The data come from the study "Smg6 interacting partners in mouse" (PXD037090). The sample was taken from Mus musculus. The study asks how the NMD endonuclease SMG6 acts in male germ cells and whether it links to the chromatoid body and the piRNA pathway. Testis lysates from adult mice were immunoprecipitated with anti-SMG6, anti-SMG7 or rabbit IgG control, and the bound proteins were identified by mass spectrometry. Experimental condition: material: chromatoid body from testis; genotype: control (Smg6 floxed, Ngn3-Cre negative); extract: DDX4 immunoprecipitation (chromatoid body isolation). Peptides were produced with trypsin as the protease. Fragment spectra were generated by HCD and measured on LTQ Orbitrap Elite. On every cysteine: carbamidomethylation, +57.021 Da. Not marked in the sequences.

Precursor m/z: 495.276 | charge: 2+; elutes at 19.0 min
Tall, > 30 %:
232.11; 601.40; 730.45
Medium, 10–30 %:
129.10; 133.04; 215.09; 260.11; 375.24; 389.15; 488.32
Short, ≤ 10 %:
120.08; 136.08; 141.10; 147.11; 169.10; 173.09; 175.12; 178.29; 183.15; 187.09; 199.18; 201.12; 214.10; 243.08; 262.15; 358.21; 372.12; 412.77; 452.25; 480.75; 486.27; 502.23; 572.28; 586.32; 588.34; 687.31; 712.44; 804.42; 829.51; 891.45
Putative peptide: CVELLLSR
Match probability: 99%
Also possible: -
Monoisotopic mass: 988.5376 Da; Measured neutral mass: 988.537 Da; Order not shown by the fragments: none
Peak annotations: 133.04: a1, 175.12: y1, 201.12: internal-LS, 232.11: a2, 260.11: b2, 262.15: y2, 358.21: y3-NH3, 375.24: y3, 389.15: b3, 486.27: prec-H2O^2, 488.32: y4, 502.23: b4, 601.40: y5, 712.44: y6-H2O, 730.45: y6, 829.51: y7